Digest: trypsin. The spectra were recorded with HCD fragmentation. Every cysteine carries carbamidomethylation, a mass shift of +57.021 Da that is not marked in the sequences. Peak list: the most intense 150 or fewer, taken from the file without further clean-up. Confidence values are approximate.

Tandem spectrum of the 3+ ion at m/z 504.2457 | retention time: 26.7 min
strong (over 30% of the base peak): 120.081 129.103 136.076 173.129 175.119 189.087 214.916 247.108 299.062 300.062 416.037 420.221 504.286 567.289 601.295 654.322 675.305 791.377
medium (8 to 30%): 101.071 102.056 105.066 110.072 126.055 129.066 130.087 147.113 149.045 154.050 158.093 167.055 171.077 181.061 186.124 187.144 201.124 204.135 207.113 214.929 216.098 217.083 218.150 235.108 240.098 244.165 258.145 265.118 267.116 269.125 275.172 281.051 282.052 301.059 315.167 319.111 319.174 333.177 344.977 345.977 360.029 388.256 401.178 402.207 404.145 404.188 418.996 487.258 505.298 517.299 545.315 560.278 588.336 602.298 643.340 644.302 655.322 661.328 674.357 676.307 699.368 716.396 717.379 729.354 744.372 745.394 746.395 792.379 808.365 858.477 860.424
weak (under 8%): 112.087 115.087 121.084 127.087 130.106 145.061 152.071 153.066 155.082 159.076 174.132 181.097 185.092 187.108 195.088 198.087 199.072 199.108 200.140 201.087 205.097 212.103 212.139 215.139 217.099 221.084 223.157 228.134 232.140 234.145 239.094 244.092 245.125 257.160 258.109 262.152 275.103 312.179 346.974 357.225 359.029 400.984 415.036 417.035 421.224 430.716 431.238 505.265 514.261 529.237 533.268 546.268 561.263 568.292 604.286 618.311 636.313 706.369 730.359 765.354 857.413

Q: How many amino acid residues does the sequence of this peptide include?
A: It has 13 residues.

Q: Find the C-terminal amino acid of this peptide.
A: R, that is, arginine.

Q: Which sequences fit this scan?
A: SLREDQQSFTGSR, 0.99

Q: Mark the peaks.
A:
- 175.119: y1 +R
- 262.152: y2 +S
- 319.174: y3 +G
- 420.221: y4 +T
- 567.289: y5 +F
- 654.322: y6 +S
- 201.124: b2 +SL
- 357.225: b3 +R
- 601.295: b5 +ED
- 729.354: b6 +Q
- 857.413: b7 +Q
- 158.093: y1-NH3
- 245.125: y2-NH3
- 402.207: y4-H2O
- 636.313: y6-H2O
- 765.354: y7-NH3
- 173.129: a2
- 401.178: int RED
- 514.261: int LRED
- 529.237: int REDQ
- 101.071: imm. Q
- 102.056: imm. E
- 112.087: imm. R-NH3
- 120.081: imm. F
- 121.084: imm. F isotope
- 174.132: a2 isotope
- 421.224: y4 isotope
- 568.292: y5 isotope
- 602.298: b5 isotope
- 655.322: y6 isotope
- 730.359: b6 isotope

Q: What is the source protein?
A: Linker for activation of T-cells family member 2 (LAT2, Q9GZY6, Homo sapiens), residues 44 to 56.